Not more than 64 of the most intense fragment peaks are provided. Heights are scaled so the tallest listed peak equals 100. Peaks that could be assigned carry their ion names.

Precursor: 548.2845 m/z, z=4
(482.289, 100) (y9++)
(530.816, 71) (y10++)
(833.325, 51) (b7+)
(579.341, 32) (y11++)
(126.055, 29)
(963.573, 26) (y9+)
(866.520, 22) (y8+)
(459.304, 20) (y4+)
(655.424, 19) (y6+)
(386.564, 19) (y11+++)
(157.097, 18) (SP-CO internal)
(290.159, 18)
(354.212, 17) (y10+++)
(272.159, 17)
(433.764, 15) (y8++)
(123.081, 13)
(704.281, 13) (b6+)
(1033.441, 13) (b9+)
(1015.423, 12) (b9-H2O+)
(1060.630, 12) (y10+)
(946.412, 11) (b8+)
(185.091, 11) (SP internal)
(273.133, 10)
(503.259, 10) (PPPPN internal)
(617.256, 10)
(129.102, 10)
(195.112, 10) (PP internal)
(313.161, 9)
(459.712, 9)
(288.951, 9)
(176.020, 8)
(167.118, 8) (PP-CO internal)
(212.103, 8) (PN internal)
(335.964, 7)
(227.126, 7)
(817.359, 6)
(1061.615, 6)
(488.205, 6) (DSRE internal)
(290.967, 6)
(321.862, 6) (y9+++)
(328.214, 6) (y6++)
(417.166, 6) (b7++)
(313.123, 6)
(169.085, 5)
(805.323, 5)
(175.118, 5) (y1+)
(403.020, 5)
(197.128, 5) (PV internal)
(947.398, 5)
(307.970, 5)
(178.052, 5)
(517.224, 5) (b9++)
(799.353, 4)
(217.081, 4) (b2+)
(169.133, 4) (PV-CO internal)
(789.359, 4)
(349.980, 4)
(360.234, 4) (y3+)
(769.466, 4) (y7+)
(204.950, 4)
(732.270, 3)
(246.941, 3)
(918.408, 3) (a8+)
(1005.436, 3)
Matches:
1) TDSREDEISPPPPNPVVKGR | very strong, 99%
Mods: none
Molecular formula: C93H152N28O33
Mass error: +0.6 ppm
Explained intensity: 71%
Taxon: Homo sapiens
Measured neutral mass: 2189.109 Da

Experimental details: Source species: Homo sapiens. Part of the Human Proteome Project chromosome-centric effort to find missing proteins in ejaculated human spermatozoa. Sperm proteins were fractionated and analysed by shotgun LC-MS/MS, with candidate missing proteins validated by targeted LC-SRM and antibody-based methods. The sample: material: ejaculated spermatozoa. The protease here was trypsin. Fragmentation used: HCD.